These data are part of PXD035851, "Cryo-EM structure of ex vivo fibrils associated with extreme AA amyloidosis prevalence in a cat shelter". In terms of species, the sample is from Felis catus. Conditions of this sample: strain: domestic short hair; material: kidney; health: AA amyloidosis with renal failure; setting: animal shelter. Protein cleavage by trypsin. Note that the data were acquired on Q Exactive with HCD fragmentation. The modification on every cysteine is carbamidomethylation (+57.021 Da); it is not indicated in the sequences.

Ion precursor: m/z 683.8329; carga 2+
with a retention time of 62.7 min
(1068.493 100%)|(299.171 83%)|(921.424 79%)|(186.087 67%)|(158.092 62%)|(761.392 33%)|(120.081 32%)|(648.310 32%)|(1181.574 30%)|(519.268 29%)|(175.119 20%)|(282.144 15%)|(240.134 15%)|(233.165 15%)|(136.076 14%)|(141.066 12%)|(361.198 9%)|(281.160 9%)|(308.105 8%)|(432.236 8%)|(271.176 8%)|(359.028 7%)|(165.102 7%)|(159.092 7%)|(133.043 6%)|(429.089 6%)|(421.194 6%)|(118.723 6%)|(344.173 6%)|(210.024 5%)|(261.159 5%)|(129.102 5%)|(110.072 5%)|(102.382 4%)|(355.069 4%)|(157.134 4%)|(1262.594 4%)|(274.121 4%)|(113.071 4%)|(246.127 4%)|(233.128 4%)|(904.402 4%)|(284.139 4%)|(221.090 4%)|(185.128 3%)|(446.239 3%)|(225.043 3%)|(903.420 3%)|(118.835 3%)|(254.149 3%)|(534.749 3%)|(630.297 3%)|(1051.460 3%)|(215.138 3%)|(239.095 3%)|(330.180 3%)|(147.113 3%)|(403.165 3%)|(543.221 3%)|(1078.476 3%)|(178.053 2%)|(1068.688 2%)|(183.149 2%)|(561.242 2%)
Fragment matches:
1068.49: y8
299.17: b3
921.42: y7
186.09: b2
158.09: a2
761.39: y6
120.08: imm. F
648.31: y5
1181.57: y9
519.27: y4
175.12: y1
282.14: b3-NH3
233.17: int(LF-CO)
361.20: y2
281.16: b3-H2O
308.11: int(FC)
432.24: y3
271.18: a3
159.09: imm. W
133.04: imm. C(cam)
421.19: int(LFC)
344.17: y2-NH3
261.16: int(LF)
157.13: int(AL-CO)
274.12: int(CL)
246.13: int(CL-CO)
904.40: y7-NH3
185.13: int(AL)
446.24: b4
903.42: y7-H2O
534.75: y8++
630.30: y5-H2O
1051.46: y8-NH3
403.17: int(CLE)
Candidate peptides:
1. NALFCLESAWR	0.99
Modified residues: only the fixed ones | Chemical formula: C61H91N17O17S | Theoretical neutral mass: 1365.6500 Da | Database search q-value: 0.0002 | Protein's organism: Felis catus | Residues the ladder does not order: N1-A2